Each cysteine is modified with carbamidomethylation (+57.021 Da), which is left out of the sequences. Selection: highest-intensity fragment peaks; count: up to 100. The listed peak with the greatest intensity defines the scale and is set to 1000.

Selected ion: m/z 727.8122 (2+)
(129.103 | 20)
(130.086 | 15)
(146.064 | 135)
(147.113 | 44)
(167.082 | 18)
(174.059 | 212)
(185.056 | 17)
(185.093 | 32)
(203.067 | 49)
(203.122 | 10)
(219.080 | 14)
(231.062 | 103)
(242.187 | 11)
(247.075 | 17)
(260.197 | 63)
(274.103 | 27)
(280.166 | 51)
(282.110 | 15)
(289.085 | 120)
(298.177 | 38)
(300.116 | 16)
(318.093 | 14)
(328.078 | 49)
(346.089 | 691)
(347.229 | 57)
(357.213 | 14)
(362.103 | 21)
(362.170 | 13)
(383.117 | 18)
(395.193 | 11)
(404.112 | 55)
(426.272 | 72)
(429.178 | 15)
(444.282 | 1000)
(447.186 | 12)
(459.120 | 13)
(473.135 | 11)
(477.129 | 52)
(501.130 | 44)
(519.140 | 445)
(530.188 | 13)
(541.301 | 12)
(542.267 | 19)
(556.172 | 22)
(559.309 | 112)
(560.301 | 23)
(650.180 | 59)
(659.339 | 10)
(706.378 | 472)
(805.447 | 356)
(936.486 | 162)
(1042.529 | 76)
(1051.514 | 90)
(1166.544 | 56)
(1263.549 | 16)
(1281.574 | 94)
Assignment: [+42.0106]-MDDDMVFDPSLK
Certainty: firm
PTMs: acetylation on the N-terminus
Bonds covered: 11 of 11
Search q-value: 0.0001
Annotation:
- 444.28: y4
- 346.09: internal DDD
- 706.38: y6
- 519.14: b4
- 805.45: y7
- 174.06: b1
- 936.49: y8
- 146.06: a1
- 289.09: b2
- 559.31: y5
- 231.06: internal DD
- 1281.57: y11
- 1051.51: y9
- 426.27: y4-H2O
- 260.20: y2
- 650.18: b5
- 347.23: y3
- 1166.54: y10
- 404.11: b3
- 477.13: internal DDDM
- 280.17: internal PSL-H2O
- 203.07: internal DD-CO
- 501.13: b4-H2O
- 147.11: y1
- 298.18: internal PSL
- 185.09: internal PS
- 362.10: internal DDM
- 129.10: y1-H2O
- 167.08: internal PS-H2O
- 247.08: internal DM
- 1263.55: y11-H2O
- 130.09: y1-NH3
- 219.08: internal DM-CO
- 362.17: internal VFD
- 447.19: internal FDPS
- 541.30: y5-H2O
- 242.19: y2-H2O

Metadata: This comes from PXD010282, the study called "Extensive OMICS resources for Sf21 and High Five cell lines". Species in the dataset: Spodoptera frugiperda and Trichoplusia ni. Sample conditions: strain: High Five; material: cells; extract: tryptic peptides, high pH reversed-phase prefractionated; method: MaxQuant Andromeda peak list, HCD FTMS. The peptides result from digestion with trypsin. The software merged each recognised isotope cluster into one peak at charge 1.